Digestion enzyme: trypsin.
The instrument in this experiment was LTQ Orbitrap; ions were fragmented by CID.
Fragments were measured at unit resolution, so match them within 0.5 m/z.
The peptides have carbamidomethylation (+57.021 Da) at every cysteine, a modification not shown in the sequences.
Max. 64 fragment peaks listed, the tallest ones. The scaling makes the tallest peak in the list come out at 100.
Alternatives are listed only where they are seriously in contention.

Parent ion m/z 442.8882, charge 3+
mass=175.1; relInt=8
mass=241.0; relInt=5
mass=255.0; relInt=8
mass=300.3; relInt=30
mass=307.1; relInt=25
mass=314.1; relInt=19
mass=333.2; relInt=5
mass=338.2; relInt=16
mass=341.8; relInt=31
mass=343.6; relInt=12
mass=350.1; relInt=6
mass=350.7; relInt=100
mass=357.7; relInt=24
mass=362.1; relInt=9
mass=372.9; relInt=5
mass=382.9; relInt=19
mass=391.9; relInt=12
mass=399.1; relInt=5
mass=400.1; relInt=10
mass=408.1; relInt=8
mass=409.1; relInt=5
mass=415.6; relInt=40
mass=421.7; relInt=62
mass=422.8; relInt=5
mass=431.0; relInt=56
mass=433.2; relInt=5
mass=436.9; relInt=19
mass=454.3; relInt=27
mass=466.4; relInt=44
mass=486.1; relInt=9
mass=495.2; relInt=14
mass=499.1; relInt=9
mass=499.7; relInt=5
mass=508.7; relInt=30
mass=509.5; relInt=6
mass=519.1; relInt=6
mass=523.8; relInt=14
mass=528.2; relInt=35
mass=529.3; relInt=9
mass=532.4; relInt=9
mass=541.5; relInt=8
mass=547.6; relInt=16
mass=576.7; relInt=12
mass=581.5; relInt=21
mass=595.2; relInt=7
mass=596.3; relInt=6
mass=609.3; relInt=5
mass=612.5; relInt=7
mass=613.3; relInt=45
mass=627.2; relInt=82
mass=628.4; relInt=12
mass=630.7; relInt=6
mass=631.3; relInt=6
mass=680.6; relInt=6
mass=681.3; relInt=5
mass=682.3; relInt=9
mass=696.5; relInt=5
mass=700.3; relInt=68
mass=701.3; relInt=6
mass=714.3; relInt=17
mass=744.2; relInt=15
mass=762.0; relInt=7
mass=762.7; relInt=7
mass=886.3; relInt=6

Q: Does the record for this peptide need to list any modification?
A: Yes. The peptide carries the following: oxidation on M7.

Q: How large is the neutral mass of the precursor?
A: 1325.643 Da, from (m/z − 1.00728) × 3.

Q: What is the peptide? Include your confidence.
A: {"LREEVSM[Oxidation]QYR": "very high"}

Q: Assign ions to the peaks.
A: 175.1 y1; 338.2 y2; 466.4 y3; 613.3 y4; 307.1 y4^2; 700.3 y5; 350.7 y5^2; 400.1 y6^2; 399.1 b3; 528.2 b4; 627.2 b5; 314.1 b5^2; 714.3 b6; 357.7 b6^2; 431.0 b7^2; 495.2 b8^2; 576.7 b9^2; 595.2 y4-H2O; 682.3 y5-H2O; 609.3 b5-H2O; 436.9 precursor-H2O^3; 628.4 b5 M+1; 701.3 y5 M+1

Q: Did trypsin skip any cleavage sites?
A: 1, after R2.

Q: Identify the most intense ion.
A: What appears at m/z 350.7 is y5^2, namely the last 5 residues (SMQYR), charge 2+.

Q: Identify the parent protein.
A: Formate acetyltransferase (C8U37_10680, A0A2T5IM95), residues 209 to 218.